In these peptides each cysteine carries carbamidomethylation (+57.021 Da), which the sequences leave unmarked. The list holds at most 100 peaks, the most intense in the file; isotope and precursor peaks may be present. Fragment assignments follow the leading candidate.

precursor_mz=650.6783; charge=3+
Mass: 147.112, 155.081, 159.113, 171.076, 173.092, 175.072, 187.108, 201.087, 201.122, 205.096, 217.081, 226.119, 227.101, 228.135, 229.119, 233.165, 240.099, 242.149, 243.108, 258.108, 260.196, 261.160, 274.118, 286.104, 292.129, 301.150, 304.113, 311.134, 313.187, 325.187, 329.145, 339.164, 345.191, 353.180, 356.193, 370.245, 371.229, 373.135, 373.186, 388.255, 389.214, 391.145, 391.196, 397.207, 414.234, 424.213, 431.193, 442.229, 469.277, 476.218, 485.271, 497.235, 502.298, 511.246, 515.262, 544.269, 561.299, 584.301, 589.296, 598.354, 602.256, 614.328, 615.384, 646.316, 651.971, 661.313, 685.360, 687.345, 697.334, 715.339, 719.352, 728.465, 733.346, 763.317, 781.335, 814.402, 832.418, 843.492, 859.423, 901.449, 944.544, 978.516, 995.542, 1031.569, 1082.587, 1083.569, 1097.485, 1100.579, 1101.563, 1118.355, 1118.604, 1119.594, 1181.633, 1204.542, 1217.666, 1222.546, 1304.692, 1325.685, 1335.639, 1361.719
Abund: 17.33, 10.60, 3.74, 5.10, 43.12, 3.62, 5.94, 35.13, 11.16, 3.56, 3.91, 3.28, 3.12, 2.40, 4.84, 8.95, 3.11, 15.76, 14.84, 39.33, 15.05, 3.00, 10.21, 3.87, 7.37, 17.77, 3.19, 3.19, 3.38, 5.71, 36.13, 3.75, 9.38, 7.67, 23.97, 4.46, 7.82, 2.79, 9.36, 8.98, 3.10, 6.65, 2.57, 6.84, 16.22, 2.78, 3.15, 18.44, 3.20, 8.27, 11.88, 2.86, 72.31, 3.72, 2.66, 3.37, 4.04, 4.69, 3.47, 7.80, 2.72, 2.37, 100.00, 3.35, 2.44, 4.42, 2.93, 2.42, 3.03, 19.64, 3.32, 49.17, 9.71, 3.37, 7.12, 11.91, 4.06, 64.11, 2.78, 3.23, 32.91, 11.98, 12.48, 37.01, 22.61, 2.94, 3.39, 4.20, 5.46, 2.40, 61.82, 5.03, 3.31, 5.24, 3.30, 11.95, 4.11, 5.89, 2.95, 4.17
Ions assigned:
147.112 y(1) +K
260.196 y(2) +I
388.255 y(3) +Q
502.298 y(4) +N
615.384 y(5) +L
728.465 y(6) +I
843.492 y(7) +D
944.544 y(8) +T
1031.569 y(9) +S
1118.604 y(10) +S
1217.666 y(11) +V
1304.692 y(12) +S
1361.719 y(13) +G
201.087 b(2) +AE
258.108 b(3) +G
329.145 b(4) +A
442.229 b(5) +I
589.296 b(6) +F
646.316 b(7) +G
733.346 b(8) +S
832.418 b(9) +V
1222.546 b(13)
1335.639 b(14) +I
370.245 y(3)-H2O
371.229 y(3)-NH3
485.271 y(4)-NH3
598.354 y(5)-NH3
240.099 b(3)-H2O
311.134 b(4)-H2O
424.213 b(5)-H2O
715.339 b(8)-H2O
814.402 b(9)-H2O
901.449 b(10)-H2O
1204.542 b(13)-H2O
173.092 a(2)
301.150 a(4)
414.234 a(5)
561.299 a(6)
159.113 int SV-CO
175.072 int SS
187.108 int SV
201.122 int DI-CO
205.096 int FG
217.081 int TD
228.135 int LN
229.119 int DI
233.165 int IF-CO
242.149 int QI
243.108 int NQ
261.160 int IF
274.118 int FGS-H2O
286.104 int STD-H2O
292.129 int FGS
304.113 int STD
356.193 int LNQ
389.214 int GAIF
391.145 int SSTD
391.196 int FGSV
469.277 int ILNQ
Peptide call: AEGAIFGSVSSTDILNQIK
Conf.: 99%
PTMs: none
Formula: C85H140N22O30
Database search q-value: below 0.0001
From protein: Ribosomal protein L9 domain-containing protein (SMACR_12605, A0A8S8ZSF0)
Position in protein: 221-239
Order not fixed by the main ion series: A1-E2

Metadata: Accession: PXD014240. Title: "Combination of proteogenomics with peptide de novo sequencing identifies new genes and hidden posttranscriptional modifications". The biological source of the sample is Sordaria macrospora. The sample: strain: R19027 (wild type); genotype: wild type; genome: PRJNA391581; material: mycelium; time: 7 days; medium: BMM liquid medium; method: trypsin digestion, pH 8. Proteolytic enzyme: trypsin.